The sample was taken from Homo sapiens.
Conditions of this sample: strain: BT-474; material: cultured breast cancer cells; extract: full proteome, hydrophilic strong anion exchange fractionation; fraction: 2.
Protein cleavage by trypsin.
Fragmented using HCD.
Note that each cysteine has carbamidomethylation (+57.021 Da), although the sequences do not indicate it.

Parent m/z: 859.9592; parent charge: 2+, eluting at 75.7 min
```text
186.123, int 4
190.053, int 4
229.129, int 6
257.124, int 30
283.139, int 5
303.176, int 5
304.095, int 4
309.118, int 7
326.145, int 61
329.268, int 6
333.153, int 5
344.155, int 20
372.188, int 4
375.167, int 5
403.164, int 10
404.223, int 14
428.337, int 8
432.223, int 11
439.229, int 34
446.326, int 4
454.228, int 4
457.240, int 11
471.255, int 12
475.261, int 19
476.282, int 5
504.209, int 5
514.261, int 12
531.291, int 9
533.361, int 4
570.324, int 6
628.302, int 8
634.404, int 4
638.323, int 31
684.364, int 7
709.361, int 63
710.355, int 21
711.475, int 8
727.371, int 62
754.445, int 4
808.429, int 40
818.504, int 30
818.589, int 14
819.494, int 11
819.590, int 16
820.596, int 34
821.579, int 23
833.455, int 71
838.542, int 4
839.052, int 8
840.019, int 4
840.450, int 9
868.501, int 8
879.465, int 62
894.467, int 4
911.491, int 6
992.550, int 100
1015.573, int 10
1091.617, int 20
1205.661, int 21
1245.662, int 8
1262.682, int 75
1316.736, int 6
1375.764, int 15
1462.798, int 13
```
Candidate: (carb)-NVSLGNVLAVAYATQR
Certainty: 99%
Mods: carbamylation on the N-terminus
Chemical formula: C74H123N23O24
Backbone bonds with an ion: 13 of 15
Protein: Dipeptidyl peptidase 3 (DPP3, Q9NY33)
Position in protein: 406-421
Precursor neutral mass: 1717.904 Da
Matched peaks: a2 = 229.129; b2 = 257.124; y2 = 303.176; b3-H2O = 326.145; b3 = 344.155; int(SLGN) = 372.188; y3 = 404.223; b4-H2O = 439.229; b4 = 457.240; y4 = 475.261; b5 = 514.261; b6 = 628.302; y5 = 638.323; y6 = 709.361; b7 = 727.371; y7 = 808.429; b8 = 840.450; y8 = 879.465; b9-NH3 = 894.467; b9 = 911.491; y9 = 992.550; y10 = 1091.617; y11 = 1205.661; y12-NH3 = 1245.662; y12 = 1262.682; y13 = 1375.764; y14 = 1462.798